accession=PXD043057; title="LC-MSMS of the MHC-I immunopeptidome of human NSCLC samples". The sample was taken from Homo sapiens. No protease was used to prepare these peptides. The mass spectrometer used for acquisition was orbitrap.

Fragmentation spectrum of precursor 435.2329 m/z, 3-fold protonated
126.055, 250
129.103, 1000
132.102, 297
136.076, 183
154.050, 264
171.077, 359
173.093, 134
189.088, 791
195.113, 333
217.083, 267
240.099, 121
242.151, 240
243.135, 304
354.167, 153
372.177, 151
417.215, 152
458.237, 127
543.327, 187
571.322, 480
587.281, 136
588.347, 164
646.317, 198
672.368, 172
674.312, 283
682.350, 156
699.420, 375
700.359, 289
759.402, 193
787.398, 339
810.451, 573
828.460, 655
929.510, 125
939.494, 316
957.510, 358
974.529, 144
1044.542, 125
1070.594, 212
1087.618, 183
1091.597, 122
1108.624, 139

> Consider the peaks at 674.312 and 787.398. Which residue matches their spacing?
A residue mass of 113.084, that of leucine or isoleucine (L/I), matches the observed gap of 113.086.

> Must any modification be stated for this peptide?
Modifications to report: none.

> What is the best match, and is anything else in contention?
SEERTAIKEQL
Estimated confidence: 0.99

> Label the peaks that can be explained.
132.102: y1; 189.088: a2; 217.083: b2; 242.151: y2-18; 243.135: y2-17; 372.177: y3-17; 458.237: internal ERTA; 646.317: a6; 674.312: b6; 759.402: a7; 787.398: b7; 1044.542: b9; 1070.594: y9-17; 1087.618: y9

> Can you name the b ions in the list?
b2, b6, b7 and b9.

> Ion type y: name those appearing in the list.
y1 and y9.

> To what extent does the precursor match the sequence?
Against the calculated m/z of 435.2333, the error is -0.8 ppm.

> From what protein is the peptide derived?
General vesicular transport factor p115 (USO1, O60763), residues 868 to 878.